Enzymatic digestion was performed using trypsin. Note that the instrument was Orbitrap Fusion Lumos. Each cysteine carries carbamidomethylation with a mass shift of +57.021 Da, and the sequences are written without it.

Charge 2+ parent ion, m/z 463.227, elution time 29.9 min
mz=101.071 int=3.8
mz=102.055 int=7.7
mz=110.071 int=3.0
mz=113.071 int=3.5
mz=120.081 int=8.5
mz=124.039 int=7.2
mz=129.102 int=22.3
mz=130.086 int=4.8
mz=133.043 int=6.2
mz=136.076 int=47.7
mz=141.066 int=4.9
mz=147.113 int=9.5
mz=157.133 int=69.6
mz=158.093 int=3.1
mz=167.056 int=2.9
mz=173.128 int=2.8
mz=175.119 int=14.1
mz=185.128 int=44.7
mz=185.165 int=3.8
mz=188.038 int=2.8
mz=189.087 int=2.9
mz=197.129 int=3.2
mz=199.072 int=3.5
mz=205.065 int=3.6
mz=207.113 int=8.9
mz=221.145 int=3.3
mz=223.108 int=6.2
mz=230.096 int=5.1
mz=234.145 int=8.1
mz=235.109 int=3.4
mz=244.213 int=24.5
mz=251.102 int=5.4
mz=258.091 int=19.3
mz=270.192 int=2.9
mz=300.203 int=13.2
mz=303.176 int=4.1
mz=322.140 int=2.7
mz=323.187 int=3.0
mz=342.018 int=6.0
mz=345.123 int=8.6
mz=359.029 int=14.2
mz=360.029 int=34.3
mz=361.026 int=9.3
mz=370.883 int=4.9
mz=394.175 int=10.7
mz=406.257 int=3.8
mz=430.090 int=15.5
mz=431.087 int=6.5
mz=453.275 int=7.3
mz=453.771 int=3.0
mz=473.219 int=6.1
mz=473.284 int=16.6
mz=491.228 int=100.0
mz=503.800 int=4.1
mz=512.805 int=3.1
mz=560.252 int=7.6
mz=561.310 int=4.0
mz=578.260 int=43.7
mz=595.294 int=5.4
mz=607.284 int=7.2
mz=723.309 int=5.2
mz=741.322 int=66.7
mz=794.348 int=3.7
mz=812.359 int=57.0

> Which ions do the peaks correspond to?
{"147.113": "y1", "234.145": "y2", "394.175": "y3", "491.228": "y4", "578.260": "y5", "741.322": "y6", "812.359": "y7", "185.128": "b2", "129.102": "y1-H2O", "130.086": "y1-NH3", "473.219": "y4-H2O", "560.252": "y5-H2O", "723.309": "y6-H2O", "794.348": "y7-H2O", "157.133": "a2", "207.113": "int(AY-CO)", "223.108": "int(YS-CO)", "230.096": "int(PC-CO)", "235.109": "int(AY)", "251.102": "int(YS)", "258.091": "int(PC)", "322.140": "int(AYS)", "345.123": "int(SPC)", "133.043": "Imm-C(cam)", "136.076": "Imm-Y"}

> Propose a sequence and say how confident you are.
IAYSPCSK, 99%

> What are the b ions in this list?
b2.

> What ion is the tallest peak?
The peak at m/z 491.228 comes from y4, that is, the last 4 residues (PCSK), charge 1+.